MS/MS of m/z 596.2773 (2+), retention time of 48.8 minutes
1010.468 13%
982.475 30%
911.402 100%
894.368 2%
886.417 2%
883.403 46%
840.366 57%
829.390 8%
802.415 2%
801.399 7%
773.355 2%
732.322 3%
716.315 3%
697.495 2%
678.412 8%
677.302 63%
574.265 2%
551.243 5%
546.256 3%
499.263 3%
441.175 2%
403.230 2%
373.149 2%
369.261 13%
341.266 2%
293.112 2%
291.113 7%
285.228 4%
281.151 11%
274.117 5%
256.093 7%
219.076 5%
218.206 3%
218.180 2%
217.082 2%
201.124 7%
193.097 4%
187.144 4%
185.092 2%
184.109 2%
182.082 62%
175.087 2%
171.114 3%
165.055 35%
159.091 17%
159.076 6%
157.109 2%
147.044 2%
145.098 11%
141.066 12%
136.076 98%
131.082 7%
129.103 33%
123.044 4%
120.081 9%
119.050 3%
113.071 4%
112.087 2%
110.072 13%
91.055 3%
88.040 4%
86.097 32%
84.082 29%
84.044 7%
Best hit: RQNYDYAVY 95%
Mods: none
Chemical formula: C54H74N14O17
Error: +3.7 ppm
Matched intensity: 59%
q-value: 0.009
Taxon: Homo sapiens
Precursor neutral mass: 1190.540 Da
Peak labels: 911.40 -> b7+ | 136.08 -> immonium Y | 677.30 -> b5+ | 182.08 -> y1+ | 840.37 -> b6+ | 883.40 -> a7+ | 982.48 -> a8+ | 1010.47 -> b8+ | 281.15 -> y2+ | 84.04 -> immonium Q-NH3 | 88.04 -> immonium D | 171.11 -> AV internal | 894.37 -> b7-NH3+ | 112.09 -> immonium R-NH3

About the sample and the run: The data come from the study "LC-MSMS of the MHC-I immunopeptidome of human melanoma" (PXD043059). The origin of the sample is Homo sapiens. The sample: extract: MHC class I immunoprecipitated peptides. The peptides under study were measured in the absence of a protease digestion step. The instrument in this experiment was orbitrap.